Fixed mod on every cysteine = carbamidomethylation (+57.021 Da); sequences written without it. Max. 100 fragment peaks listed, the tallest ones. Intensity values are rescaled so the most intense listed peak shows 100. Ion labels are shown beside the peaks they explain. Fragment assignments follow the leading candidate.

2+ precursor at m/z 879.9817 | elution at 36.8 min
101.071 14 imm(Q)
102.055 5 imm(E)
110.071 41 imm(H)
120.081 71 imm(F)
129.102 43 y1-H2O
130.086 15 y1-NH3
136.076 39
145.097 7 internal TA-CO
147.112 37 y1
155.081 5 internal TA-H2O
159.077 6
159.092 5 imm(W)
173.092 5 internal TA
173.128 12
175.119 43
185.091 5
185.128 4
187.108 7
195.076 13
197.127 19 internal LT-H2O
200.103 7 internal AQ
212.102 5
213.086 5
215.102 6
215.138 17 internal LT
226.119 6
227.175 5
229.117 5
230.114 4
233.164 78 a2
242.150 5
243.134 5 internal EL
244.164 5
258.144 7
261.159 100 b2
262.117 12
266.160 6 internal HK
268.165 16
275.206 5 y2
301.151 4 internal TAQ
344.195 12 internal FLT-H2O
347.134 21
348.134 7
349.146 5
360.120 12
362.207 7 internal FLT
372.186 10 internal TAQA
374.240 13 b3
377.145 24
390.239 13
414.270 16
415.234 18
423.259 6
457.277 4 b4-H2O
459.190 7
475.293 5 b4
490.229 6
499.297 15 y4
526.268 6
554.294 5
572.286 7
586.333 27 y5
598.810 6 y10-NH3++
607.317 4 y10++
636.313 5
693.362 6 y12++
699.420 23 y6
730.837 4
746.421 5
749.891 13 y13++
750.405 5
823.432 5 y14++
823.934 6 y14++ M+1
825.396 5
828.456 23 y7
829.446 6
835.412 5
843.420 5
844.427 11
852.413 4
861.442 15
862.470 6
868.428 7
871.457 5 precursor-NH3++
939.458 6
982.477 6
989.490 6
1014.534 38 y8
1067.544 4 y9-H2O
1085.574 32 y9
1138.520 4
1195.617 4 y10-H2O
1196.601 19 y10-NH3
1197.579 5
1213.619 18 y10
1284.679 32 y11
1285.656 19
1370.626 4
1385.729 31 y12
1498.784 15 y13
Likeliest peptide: IFLTAQAWELSSHKK
Reliability: 99%
Lower-ranked matches: none
Formula: C82H127N21O22
Mass error: +1.4 ppm
Species: Homo sapiens
Observed mass: 1757.949 Da
Order not shown by the fragments: S12-H13

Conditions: Source organism: Homo sapiens. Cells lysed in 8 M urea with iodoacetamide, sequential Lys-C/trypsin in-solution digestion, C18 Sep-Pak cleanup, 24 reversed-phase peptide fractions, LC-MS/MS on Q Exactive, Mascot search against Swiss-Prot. Sample conditions: run type: fraction series; strain: HCCLM3; material: cells; health: hepatocellular carcinoma; method: Q Exactive, data-dependent LC-MS/MS. For these spectra the fragmentation method was HCD.